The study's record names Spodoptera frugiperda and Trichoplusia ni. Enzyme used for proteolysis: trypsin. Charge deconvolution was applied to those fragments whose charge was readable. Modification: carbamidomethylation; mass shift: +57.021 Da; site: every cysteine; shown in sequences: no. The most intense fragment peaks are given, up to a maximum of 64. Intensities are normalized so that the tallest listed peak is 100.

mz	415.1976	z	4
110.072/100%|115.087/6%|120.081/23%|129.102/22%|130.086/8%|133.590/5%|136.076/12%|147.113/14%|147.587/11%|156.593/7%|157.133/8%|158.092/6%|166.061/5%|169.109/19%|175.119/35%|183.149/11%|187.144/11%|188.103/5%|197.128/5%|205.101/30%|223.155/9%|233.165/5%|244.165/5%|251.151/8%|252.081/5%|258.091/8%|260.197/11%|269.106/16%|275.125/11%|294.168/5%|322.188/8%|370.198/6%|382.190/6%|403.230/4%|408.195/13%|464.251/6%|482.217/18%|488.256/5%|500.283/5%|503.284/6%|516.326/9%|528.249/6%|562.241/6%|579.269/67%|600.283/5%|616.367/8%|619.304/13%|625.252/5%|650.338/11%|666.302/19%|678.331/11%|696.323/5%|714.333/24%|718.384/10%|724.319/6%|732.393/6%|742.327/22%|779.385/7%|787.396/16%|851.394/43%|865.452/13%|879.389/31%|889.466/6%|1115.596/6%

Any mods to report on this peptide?
Yes, modified as follows: deamidation on N3 and oxidation on M4.

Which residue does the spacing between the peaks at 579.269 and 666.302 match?
The spacing comes out at 87.033. That corresponds to serine (S), residue mass 87.032.

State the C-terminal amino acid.
R (arginine).

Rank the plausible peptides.
HRN(+0.98)M(+15.99)SVHLSPCFR - almost certain, 98%

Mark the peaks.
- imm H, 110.072
- imm F, 120.081
- b2^2+, 147.587
- y1-17, 158.092
- y1, 175.119
- b3^2+, 205.101
- HL-28 internal, 223.155
- HL internal, 251.151
- PC internal, 258.091
- b2, 294.168
- y2, 322.188
- y3, 482.217
- y4-17, 562.241
- y4, 579.269
- b5-18, 625.252
- y5, 666.302
- b6-64, 678.331
- a6, 714.333
- b6-18, 724.319
- b6, 742.327
- y6, 779.385
- a7, 851.394
- b7, 879.389

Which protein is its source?
Small ribosomal subunit protein uS17 (SFRICE_018314, A0A2H1WZT8, Spodoptera frugiperda), residues 143 to 155; it is shared, with other genes numbering 2.

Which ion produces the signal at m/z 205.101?
Ion b3^2+ is the peak at m/z 205.101: the first 3 residues (HRN), charge 2+.